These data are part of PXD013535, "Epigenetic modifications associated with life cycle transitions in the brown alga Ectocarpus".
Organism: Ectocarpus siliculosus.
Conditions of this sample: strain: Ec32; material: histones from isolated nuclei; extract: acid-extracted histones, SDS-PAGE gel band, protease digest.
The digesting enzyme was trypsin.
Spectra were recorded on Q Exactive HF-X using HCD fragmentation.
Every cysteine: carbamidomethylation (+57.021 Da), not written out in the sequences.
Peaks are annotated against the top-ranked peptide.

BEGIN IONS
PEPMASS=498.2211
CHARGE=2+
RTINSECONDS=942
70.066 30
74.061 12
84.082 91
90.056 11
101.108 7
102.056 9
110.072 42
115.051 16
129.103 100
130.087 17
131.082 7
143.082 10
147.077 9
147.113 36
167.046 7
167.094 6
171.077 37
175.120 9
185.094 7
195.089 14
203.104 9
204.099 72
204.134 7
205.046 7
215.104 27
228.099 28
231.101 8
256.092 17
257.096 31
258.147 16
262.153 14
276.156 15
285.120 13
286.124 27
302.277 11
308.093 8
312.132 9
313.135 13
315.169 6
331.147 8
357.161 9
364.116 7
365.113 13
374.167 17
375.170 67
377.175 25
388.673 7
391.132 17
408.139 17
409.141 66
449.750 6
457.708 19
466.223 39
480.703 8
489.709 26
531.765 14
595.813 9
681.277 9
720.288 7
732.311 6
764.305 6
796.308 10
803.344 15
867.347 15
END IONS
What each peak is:
147.11  y1
276.16  y2
681.28  y5
796.31  y6
867.35  y7
315.17  b3
720.29  b6
129.10  y1-H2O
130.09  y1-NH3
258.15  y2-H2O
732.31  y6-CH4SO
803.34  y7-CH4SO
101.11  a1
466.22  precursor-CH4SO(2+)
489.71  precursor-NH3(2+)
84.08  immonium K-NH3
102.06  immonium E
Matches:
#1 KADM(ox)EEEK: 90%
Modified residues: oxidation on M4
Monoisotopic mass: 994.4277 Da
Bonds covered: 5 of 7
Organism: Ectocarpus siliculosus
Measured neutral mass: 994.428 Da
Stretches of unproven order: M4-E6